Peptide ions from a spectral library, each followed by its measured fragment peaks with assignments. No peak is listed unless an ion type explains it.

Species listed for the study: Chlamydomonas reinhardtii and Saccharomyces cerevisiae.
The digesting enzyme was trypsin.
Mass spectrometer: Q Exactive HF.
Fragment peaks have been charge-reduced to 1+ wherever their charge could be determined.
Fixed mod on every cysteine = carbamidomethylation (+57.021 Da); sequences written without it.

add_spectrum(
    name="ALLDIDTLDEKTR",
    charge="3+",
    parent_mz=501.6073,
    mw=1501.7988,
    data={
    157.134: (100, "a2"),
    175.120: (59, "y1"),
    185.129: (41, "b2"),
    404.257: (12, "y3"),
    533.304: (23, "y4"),
    648.331: (34, "y5"),
    761.416: (24, "y6"),
    862.465: (34, "y7"),
    977.491: (69, "y8"),
    1090.574: (22, "y9"),
    1205.604: (25, "y10"),
    1318.684: (12, "y11")
}
)
Posterior probability: 0.99